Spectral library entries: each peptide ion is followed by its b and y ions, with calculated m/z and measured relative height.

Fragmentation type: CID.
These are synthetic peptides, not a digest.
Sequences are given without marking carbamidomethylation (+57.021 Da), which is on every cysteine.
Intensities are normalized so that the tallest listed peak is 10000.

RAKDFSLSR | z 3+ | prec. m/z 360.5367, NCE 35
175.119 (I=1097) y1
178.624 (I=99) b3 2+
188.121 (I=143) y3 2+
228.146 (I=854) b2
231.637 (I=253) y4 2+
236.137 (I=3896) b4 2+
262.151 (I=4563) y2
305.171 (I=1455) y5 2+
309.672 (I=4722) b5 2+
353.188 (I=757) b6 2+
356.240 (I=1085) b3
362.685 (I=1) y6 2+
375.235 (I=6719) y3
409.730 (I=555) b7 2+
426.732 (I=262) y7 2+
453.246 (I=1068) b8 2+
462.251 (I=10000) y8 2+
462.267 (I=10000) y4
471.267 (I=3267) b4
609.336 (I=1888) y5
618.336 (I=395) b5
705.368 (I=93) b6
724.362 (I=318) y6
818.452 (I=1) b7
852.457 (I=11) y7
905.484 (I=3) b8
923.495 (I=6) y8

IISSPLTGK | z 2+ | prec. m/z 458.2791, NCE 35
147.113 (I=37) y1
204.134 (I=33) y2
227.175 (I=2927) b2
258.163 (I=12) y5 2+
305.182 (I=63) y3
314.207 (I=209) b3
345.195 (I=13) y7 2+
401.239 (I=104) b4
401.737 (I=104) y8 2+
418.266 (I=2) y4
498.292 (I=8) b5
515.319 (I=266) y5
602.351 (I=363) y6
611.376 (I=33) b6
689.383 (I=10000) y7
712.424 (I=26) b7
769.445 (I=7) b8
802.467 (I=210) y8

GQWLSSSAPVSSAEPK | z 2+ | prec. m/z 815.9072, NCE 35
244.166 (I=779) y2
372.167 (I=2080) b3
373.208 (I=832) y3
407.719 (I=19) y8 2+
443.237 (I=199) y9 2+
444.245 (I=424) y4
485.251 (I=2255) b4
530.269 (I=124) y11 2+
531.277 (I=1290) y5
572.283 (I=2476) b5
618.309 (I=3743) y6
630.328 (I=112) y13 2+
659.315 (I=1299) b6
717.378 (I=275) y7
723.367 (I=5557) y14 2+
746.347 (I=2852) b7
787.396 (I=282) y15 2+
885.468 (I=8022) y9
914.437 (I=92) b9
972.500 (I=5112) y10
1013.505 (I=1772) b10
1059.532 (I=6030) y11
1100.537 (I=688) b11
1146.564 (I=10000) y12
1187.569 (I=194) b12
1258.606 (I=780) b13
1259.648 (I=2786) y13
1387.649 (I=4600) b14
1445.727 (I=410) y14
1484.702 (I=62) b15

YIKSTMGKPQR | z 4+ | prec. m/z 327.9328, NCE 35
152.092 (I=3) y2 2+
175.119 (I=113) y1
200.619 (I=259) y3 2+
203.128 (I=70) b3 2+
239.467 (I=328) y6 3+
246.644 (I=117) b4 2+
264.666 (I=121) y4 2+
273.150 (I=186) y7 3+
277.155 (I=500) b2
293.177 (I=3770) y5 2+
297.168 (I=280) b5 2+
302.160 (I=120) y8 3+
303.178 (I=271) y2
303.834 (I=89) b8 3+
336.185 (I=27) b9 3+
344.859 (I=6177) y9 3+
358.697 (I=4504) y6 2+
362.689 (I=117) b6 2+
378.871 (I=33) b10 3+
382.553 (I=10000) y10 3+
391.199 (I=45) b7 2+
400.230 (I=1508) y3
405.250 (I=172) b3
409.221 (I=515) y7 2+
452.737 (I=2223) y8 2+
455.247 (I=20) b8 2+
492.282 (I=62) b4
503.773 (I=4) b9 2+
516.785 (I=324) y9 2+
528.325 (I=14) y4
567.802 (I=11) b10 2+
573.327 (I=3) y10 2+
585.347 (I=123) y5
593.329 (I=178) b5
716.387 (I=4) y6
724.370 (I=1) b6

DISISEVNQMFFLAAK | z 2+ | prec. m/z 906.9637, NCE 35
289.187 (I=959) y3
316.150 (I=365) b3
402.271 (I=1265) y4
429.234 (I=352) b4
478.257 (I=62) y8 2+
516.266 (I=635) b5
535.279 (I=15) y9 2+
549.340 (I=2347) y5
584.813 (I=61) y10 2+
645.309 (I=674) b6
649.334 (I=71) y11 2+
692.850 (I=708) y12 2+
696.408 (I=2629) y6
744.377 (I=1566) b7
749.392 (I=1570) y13 2+
827.448 (I=2563) y7
849.450 (I=168) y15 2+
858.420 (I=386) b8
955.507 (I=1960) y8
986.479 (I=947) b9
1069.550 (I=10000) y9
1117.519 (I=1091) b10
1168.618 (I=5190) y10
1264.588 (I=1083) b11
1297.661 (I=2734) y11
1384.693 (I=7231) y12
1411.656 (I=811) b12
1497.777 (I=328) y13
1524.740 (I=1194) b13
1584.809 (I=267) y14
1595.777 (I=1177) b14
1666.815 (I=578) b15
1697.893 (I=4) y15

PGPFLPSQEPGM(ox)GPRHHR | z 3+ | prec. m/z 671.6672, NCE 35
225.122 (I=21) y3 2+
252.134 (I=62) b3
303.173 (I=74) y4 2+
312.178 (I=49) y2
380.210 (I=51) y6 2+
399.203 (I=492) b4
449.237 (I=67) y3
453.727 (I=68) y7 2+
482.238 (I=101) y8 2+
512.287 (I=1842) b5
530.765 (I=821) y9 2+
595.286 (I=171) y10 2+
605.338 (I=257) y4
609.340 (I=264) b6
659.315 (I=862) y11 2+
696.372 (I=100) b7
702.831 (I=156) y12 2+
751.357 (I=10000) y13 2+
759.412 (I=109) y6
782.882 (I=167) b15 2+
807.900 (I=1456) y14 2+
824.430 (I=129) b8
851.412 (I=59) b16 2+
881.434 (I=443) y15 2+
906.448 (I=121) y7
919.941 (I=451) b17 2+
929.960 (I=514) y16 2+
953.473 (I=221) b9
958.471 (I=683) y17 2+
963.469 (I=86) y8
1050.526 (I=18) b10
1060.522 (I=20) y9
1107.547 (I=22) b11
1254.582 (I=3) b12
1311.604 (I=6) b13
1501.708 (I=3) y13
1614.792 (I=2) y14

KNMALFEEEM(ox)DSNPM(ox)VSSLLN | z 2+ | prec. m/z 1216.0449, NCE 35
359.229 (I=44) y3
374.186 (I=67) b3
445.223 (I=186) b4
446.261 (I=191) y4
533.293 (I=452) y5
558.307 (I=750) b5
620.273 (I=124) b10 2+
632.361 (I=475) y6
705.375 (I=652) b6
721.302 (I=457) b12 2+
778.324 (I=96) b13 2+
779.397 (I=294) y7
826.850 (I=276) b14 2+
834.418 (I=995) b7
876.450 (I=5474) y8
900.368 (I=806) b15 2+
949.902 (I=1006) b16 2+
963.460 (I=1396) b8
990.492 (I=897) y9
993.418 (I=1399) b17 2+
1036.934 (I=1009) b18 2+
1077.525 (I=1192) y10
1092.503 (I=1163) b9
1093.476 (I=2942) b19 2+
1150.018 (I=6309) b20 2+
1192.551 (I=1094) y11
1239.538 (I=1644) b10
1339.587 (I=565) y12
1354.565 (I=2649) b11
1441.597 (I=1893) b12
1468.629 (I=390) y13
1555.640 (I=10000) b13
1597.672 (I=528) y14
1652.693 (I=271) b14
1726.715 (I=305) y15
1799.729 (I=642) b15
1873.783 (I=447) y16
1898.797 (I=3303) b16
1985.829 (I=495) b17
1986.867 (I=330) y17

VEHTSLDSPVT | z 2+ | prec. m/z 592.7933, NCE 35
219.134 (I=64) y2
229.118 (I=67) b2
277.632 (I=3) b5 2+
316.187 (I=1257) y3
334.174 (I=1) b6 2+
366.177 (I=128) b3
391.688 (I=29) b7 2+
403.219 (I=848) y4
435.204 (I=48) b8 2+
467.225 (I=217) b4
483.730 (I=3911) b9 2+
518.246 (I=233) y5
533.264 (I=10000) b10 2+
543.259 (I=23) y10 2+
554.257 (I=182) b5
631.330 (I=127) y6
667.341 (I=458) b6
718.362 (I=95) y7
782.368 (I=1287) b7
819.409 (I=120) y8
869.400 (I=2583) b8
956.468 (I=49) y9
966.453 (I=207) b9
1065.521 (I=1019) b10
1085.511 (I=4) y10

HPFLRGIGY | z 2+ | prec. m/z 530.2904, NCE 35
182.081 (I=192) y1
235.119 (I=2454) b2
239.103 (I=268) y2
248.139 (I=3) b4 2+
283.158 (I=22) y5 2+
326.190 (I=33) b5 2+
352.187 (I=22) y3
354.701 (I=11) b6 2+
382.187 (I=66) b3
409.208 (I=27) y4
411.243 (I=287) b7 2+
413.235 (I=38) y7 2+
439.753 (I=1163) b8 2+
461.761 (I=10000) y8 2+
495.271 (I=48) b4
565.309 (I=161) y5
651.373 (I=62) b5
678.393 (I=1219) y6
708.394 (I=10) b6
821.478 (I=47) b7
825.462 (I=3416) y7
878.500 (I=159) b8
922.515 (I=3025) y8

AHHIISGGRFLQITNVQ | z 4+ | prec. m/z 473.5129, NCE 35
147.076 (I=908) y1
153.754 (I=29) b4 3+
191.448 (I=11) b5 3+
209.103 (I=43) b2
230.127 (I=385) b4 2+
246.145 (I=261) y2
286.669 (I=220) b5 2+
310.507 (I=85) b9 3+
330.185 (I=67) b6 2+
346.162 (I=118) b3
360.188 (I=378) y3
387.206 (I=140) b8 2+
397.224 (I=95) b11 3+
439.911 (I=604) b12 3+
461.235 (I=950) y4
465.257 (I=3308) b9 2+
511.288 (I=950) b14 3+
538.791 (I=233) b10 2+
549.302 (I=2998) b15 3+
559.819 (I=10000) y9 2+
561.649 (I=1005) y15 3+
572.330 (I=419) b5
582.325 (I=8149) b16 3+
588.330 (I=440) y10 2+
595.333 (I=431) b11 2+
616.841 (I=226) y11 2+
659.362 (I=818) b6
660.357 (I=549) y12 2+
702.378 (I=100) y6
715.904 (I=726) b13 2+
716.384 (I=726) b7
766.428 (I=278) b14 2+
773.405 (I=71) b8
773.441 (I=71) y14 2+
815.462 (I=176) y7
823.450 (I=2690) b15 2+
962.531 (I=12) y8
1189.659 (I=14) b11